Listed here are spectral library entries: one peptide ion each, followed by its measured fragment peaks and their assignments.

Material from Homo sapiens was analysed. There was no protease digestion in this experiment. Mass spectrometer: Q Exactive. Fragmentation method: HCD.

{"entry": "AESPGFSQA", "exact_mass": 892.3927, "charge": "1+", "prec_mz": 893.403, "x": [67.37, 70.07, 72.08, 73.07, 85.03, 86.10, 104.07, 120.08, 122.08, 129.10, 136.08, 145.05, 147.10, 166.05, 171.10, 172.11, 185.09, 216.10, 231.10, 258.15, 266.15, 288.12, 291.14, 302.15, 305.15, 325.11, 336.16, 353.18, 355.20, 355.24, 361.19, 371.17, 389.18, 423.19, 442.23, 444.21, 454.19, 456.23, 468.24, 499.23, 517.24, 522.26, 524.28, 551.80, 552.30, 558.80, 568.31, 568.81, 571.25, 588.28, 589.26, 606.29, 617.25, 635.26, 658.28, 675.31, 676.29, 693.32, 711.33, 729.34, 786.34, 804.36, 875.39, 876.38], "RelativeIntensity": [1, 4, 2, 1, 2, 3, 1, 2, 2, 3, 3, 4, 5, 5, 1, 2, 6, 1, 1, 11, 2, 4, 3, 3, 1, 1, 3, 1, 100, 1, 2, 2, 4, 10, 11, 1, 1, 2, 2, 2, 3, 2, 4, 10, 5, 1, 6, 2, 3, 1, 7, 33, 2, 2, 2, 2, 4, 9, 3, 2, 1, 2, 1, 2], "assignment": ["", "immonium P", "", "", "", "", "", "immonium F", "", "", "", "", "", "", "", "", "", "", "", "", "", "b3", "", "internal PGF", "y3", "", "", "", "", "", "", "", "internal SPGF", "", "", "", "", "", "", "", "internal PGFSQ", "", "", "", "", "", "", "", "b6-H2O", "y6-H2O", "b6", "y6", "", "", "b7-H2O", "y7-H2O", "b7", "y7", "", "", "b8-H2O", "b8", "p-H2O", "p-NH3"]}
Est. probability: 0.99

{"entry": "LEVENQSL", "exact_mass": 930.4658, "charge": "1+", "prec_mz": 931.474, "x": [70.07, 72.08, 84.08, 86.10, 89.06, 101.07, 110.07, 122.08, 129.10, 132.10, 133.09, 147.10, 177.11, 226.08, 229.12, 243.11, 243.13, 284.16, 311.17, 328.22, 329.18, 342.20, 343.16, 347.19, 354.14, 372.15, 387.19, 413.21, 426.20, 443.23, 444.21, 456.28, 459.28, 461.24, 468.21, 471.23, 475.26, 528.29, 536.81, 539.32, 540.26, 555.24, 558.25, 567.28, 568.26, 570.25, 585.29, 602.31, 603.32, 655.32, 668.32, 689.34, 696.32, 700.36, 713.35, 782.37, 783.35, 800.37, 866.54, 903.51, 913.46, 914.45, 946.52, 959.52], "RelativeIntensity": [23, 30, 19, 62, 66, 22, 21, 20, 44, 25, 63, 26, 25, 15, 30, 94, 87, 90, 15, 16, 23, 60, 28, 24, 32, 25, 20, 32, 19, 19, 29, 20, 21, 41, 16, 33, 21, 18, 25, 44, 18, 17, 17, 21, 26, 16, 61, 27, 93, 16, 17, 23, 50, 16, 65, 18, 30, 25, 35, 16, 23, 26, 100, 54], "assignment": ["", "immonium V", "", "immonium L/I", "", "immonium Q", "", "", "", "y1", "", "", "", "", "", "", "b2", "", "", "", "y3-H2O", "b3", "internal VEN", "y3", "internal ENQ-H2O", "internal ENQ", "", "", "", "", "y4-NH3", "", "", "y4", "", "", "", "", "", "", "", "", "", "b5-H2O", "b5-NH3", "", "b5", "", "", "", "", "y6", "b6-NH3", "", "b6", "b7-H2O", "b7-NH3", "", "", "", "p-H2O", "p-NH3", "", ""]}
Est. probability: 0.99

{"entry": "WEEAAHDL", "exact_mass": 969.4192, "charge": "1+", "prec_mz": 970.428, "x": [70.07, 72.08, 73.07, 84.08, 86.10, 97.07, 104.07, 107.73, 107.82, 107.83, 110.07, 122.08, 123.12, 129.10, 147.10, 159.09, 166.16, 202.11, 209.10, 224.12, 228.17, 253.09, 271.10, 280.14, 284.19, 316.13, 324.13, 330.13, 366.18, 384.19, 395.17, 401.16, 445.17, 455.23, 485.29, 486.29, 516.21, 523.28, 524.21, 526.26, 538.22, 541.33, 542.34, 559.25, 567.36, 568.37, 586.32, 586.82, 587.25, 637.29, 655.30, 679.28, 696.31, 724.30, 752.47, 768.46, 769.47, 784.35, 839.33, 857.34, 880.52, 941.53, 942.47, 952.41], "RelativeIntensity": [3, 4, 4, 8, 5, 4, 3, 4, 3, 7, 20, 4, 4, 13, 14, 7, 3, 6, 13, 4, 3, 19, 4, 5, 25, 6, 7, 4, 4, 100, 5, 4, 8, 24, 10, 10, 10, 5, 6, 21, 4, 8, 12, 7, 8, 14, 5, 4, 11, 8, 23, 8, 25, 43, 5, 5, 15, 5, 47, 10, 3, 4, 5, 14], "assignment": ["", "", "", "", "immonium L/I", "", "", "", "", "", "immonium H", "", "", "", "", "immonium W", "", "", "internal AH", "", "", "internal HD", "", "internal AAH", "", "b2", "internal AHD", "internal EEA", "y3-H2O", "y3", "internal AAHD", "internal EEAA", "b3", "y4", "", "", "b4", "", "", "y5", "", "", "", "a5", "", "", "", "", "b5", "y6-H2O", "y6", "", "a6", "b6", "", "", "", "y7", "b7", "", "", "", "", "p-H2O"]}
Est. probability: 0.99

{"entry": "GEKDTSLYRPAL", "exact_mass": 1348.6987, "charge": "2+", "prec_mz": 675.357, "x": [97.07, 101.07, 102.06, 104.07, 110.07, 120.08, 122.08, 129.10, 132.10, 133.09, 136.08, 147.10, 166.09, 173.09, 187.07, 189.09, 201.09, 215.14, 217.08, 219.13, 231.10, 231.17, 233.15, 240.13, 243.13, 265.12, 267.11, 277.12, 300.19, 429.27, 430.19, 448.23, 451.21, 456.30, 499.82, 501.76, 510.28, 531.24, 537.81, 539.81, 543.78, 544.28, 546.31, 551.30, 559.81, 582.33, 609.32, 609.82, 619.36, 622.87, 657.34, 665.39, 666.36, 666.85, 701.25, 732.44, 819.47, 850.44, 890.47, 920.52, 1035.55, 1044.56, 1050.52, 1123.43], "RelativeIntensity": [7, 6, 10, 14, 19, 21, 18, 100, 29, 8, 19, 27, 13, 15, 10, 8, 17, 15, 11, 8, 8, 6, 11, 14, 17, 10, 9, 6, 13, 7, 18, 7, 10, 9, 8, 6, 9, 9, 12, 9, 26, 27, 8, 7, 11, 32, 9, 7, 19, 10, 7, 10, 18, 15, 9, 12, 27, 9, 9, 41, 51, 7, 10, 7], "assignment": ["", "", "immonium E", "", "", "", "", "", "y1", "", "immonium Y", "", "", "", "b2", "", "", "", "", "", "", "", "", "", "", "", "", "", "y3", "", "b4", "", "", "y4", "", "", "", "b5", "", "", "", "", "", "", "", "y10^2", "", "b11^2", "y5", "", "", "", "", "p-NH3^2", "", "y6", "y7", "", "", "y8", "y9", "", "b9", ""]}
Est. probability: 0.99

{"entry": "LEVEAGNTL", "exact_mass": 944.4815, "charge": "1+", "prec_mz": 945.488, "x": [70.07, 72.08, 86.10, 129.10, 147.10, 169.10, 215.14, 216.10, 229.12, 231.10, 243.13, 277.09, 300.15, 314.17, 329.18, 342.20, 344.15, 354.18, 372.15, 376.15, 386.20, 387.19, 411.19, 429.20, 439.10, 442.27, 443.21, 455.19, 457.11, 457.24, 458.22, 467.27, 468.26, 471.25, 473.20, 475.25, 493.33, 493.83, 505.20, 514.29, 522.82, 542.28, 554.28, 568.27, 569.25, 586.29, 587.26, 590.29, 598.36, 599.36, 604.29, 618.28, 668.32, 685.35, 696.32, 700.30, 703.36, 713.35, 796.37, 797.37, 813.38, 814.39, 927.48, 928.47], "RelativeIntensity": [27, 26, 59, 26, 35, 25, 28, 19, 35, 20, 91, 28, 44, 19, 100, 51, 41, 33, 20, 51, 19, 19, 18, 28, 19, 25, 29, 29, 23, 41, 49, 20, 18, 59, 19, 38, 75, 42, 83, 22, 24, 45, 26, 18, 23, 18, 22, 28, 33, 48, 27, 61, 23, 20, 23, 24, 18, 33, 26, 32, 18, 53, 49, 51], "assignment": ["", "immonium V", "immonium L/I", "", "", "", "a2", "internal NT", "internal EV", "", "b2", "", "internal VEA", "", "y3-H2O", "b3", "", "", "internal EAGN", "", "y4-H2O", "y4-NH3", "", "internal EVEA", "", "", "", "", "", "y5-H2O", "y5-NH3", "", "", "b4", "", "y5", "", "", "", "a5", "", "b5", "", "", "", "y6-H2O", "y6-NH3", "", "", "", "y6", "", "", "y7-H2O", "b7-NH3", "", "y7", "b7", "b8-H2O", "b8-NH3", "", "b8", "p-H2O", "p-NH3"]}
Est. probability: 0.99